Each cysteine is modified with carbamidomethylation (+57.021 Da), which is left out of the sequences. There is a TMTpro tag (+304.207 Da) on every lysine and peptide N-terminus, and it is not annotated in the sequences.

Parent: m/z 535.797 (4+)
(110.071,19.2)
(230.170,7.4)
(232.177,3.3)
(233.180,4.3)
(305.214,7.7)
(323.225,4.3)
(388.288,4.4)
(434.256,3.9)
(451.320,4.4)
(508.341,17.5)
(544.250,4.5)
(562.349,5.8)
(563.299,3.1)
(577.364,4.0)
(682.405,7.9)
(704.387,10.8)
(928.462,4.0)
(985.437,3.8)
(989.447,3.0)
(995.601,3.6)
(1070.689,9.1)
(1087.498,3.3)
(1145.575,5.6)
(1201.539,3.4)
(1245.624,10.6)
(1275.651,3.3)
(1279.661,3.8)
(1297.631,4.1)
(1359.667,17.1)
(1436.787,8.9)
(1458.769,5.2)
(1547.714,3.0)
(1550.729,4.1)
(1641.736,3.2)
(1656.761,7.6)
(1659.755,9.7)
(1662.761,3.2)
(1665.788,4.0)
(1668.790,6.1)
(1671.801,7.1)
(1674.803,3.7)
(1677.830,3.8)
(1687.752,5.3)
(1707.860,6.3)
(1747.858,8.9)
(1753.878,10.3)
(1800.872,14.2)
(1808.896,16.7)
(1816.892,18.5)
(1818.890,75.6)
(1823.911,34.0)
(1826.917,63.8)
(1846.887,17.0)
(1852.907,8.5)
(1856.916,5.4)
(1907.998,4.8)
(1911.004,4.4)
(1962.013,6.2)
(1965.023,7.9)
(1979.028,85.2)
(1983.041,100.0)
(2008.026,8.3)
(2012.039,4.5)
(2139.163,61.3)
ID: EEKPAASDSSGK, carrying a sodium ion in place of a proton (+21.982 Da) at an undetermined site, 40%
Marked peaks:
(110.071,19.2) (none)
(230.170,7.4) (none)
(232.177,3.3) (none)
(233.180,4.3) (none)
(305.214,7.7) (tag ion)
(323.225,4.3) (none)
(388.288,4.4) (none)
(434.256,3.9) (b1)
(451.320,4.4) (y1)
(508.341,17.5) (y2)
(544.250,4.5) (none)
(562.349,5.8) (none)
(563.299,3.1) (b2)
(577.364,4.0) (y3-H2O)
(682.405,7.9) (y4)
(704.387,10.8) (none)
(928.462,4.0) (none)
(985.437,3.8) (none)
(989.447,3.0) (none)
(995.601,3.6) (b3)
(1070.689,9.1) (none)
(1087.498,3.3) (none)
(1145.575,5.6) (y9)
(1201.539,3.4) (none)
(1245.624,10.6) (none)
(1275.651,3.3) (none)
(1279.661,3.8) (none)
(1297.631,4.1) (none)
(1359.667,17.1) (none)
(1436.787,8.9) (none)
(1458.769,5.2) (b8)
(1547.714,3.0) (none)
(1550.729,4.1) (none)
(1641.736,3.2) (none)
(1656.761,7.6) (none)
(1659.755,9.7) (none)
(1662.761,3.2) (none)
(1665.788,4.0) (none)
(1668.790,6.1) (none)
(1671.801,7.1) (none)
(1674.803,3.7) (none)
(1677.830,3.8) (none)
(1687.752,5.3) (none)
(1707.860,6.3) (none)
(1747.858,8.9) (none)
(1753.878,10.3) (none)
(1800.872,14.2) (none)
(1808.896,16.7) (none)
(1816.892,18.5) (none)
(1818.890,75.6) (none)
(1823.911,34.0) (none)
(1826.917,63.8) (none)
(1846.887,17.0) (none)
(1852.907,8.5) (none)
(1856.916,5.4) (none)
(1907.998,4.8) (none)
(1911.004,4.4) (none)
(1962.013,6.2) (none)
(1965.023,7.9) (none)
(1979.028,85.2) (none)
(1983.041,100.0) (none)
(2008.026,8.3) (none)
(2012.039,4.5) (none)
(2139.163,61.3) (none)

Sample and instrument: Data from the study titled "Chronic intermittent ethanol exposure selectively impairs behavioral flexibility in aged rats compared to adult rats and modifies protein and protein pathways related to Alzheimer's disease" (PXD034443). Species sampled: Rattus norvegicus. Conditions of this sample: material: hippocampus; time: aged (70 weeks old at start); tmt mix: ethanol gavage and water gavage rats; fraction: 21. The proteins had been digested by trypsin. Instrument used: Q Exactive HF.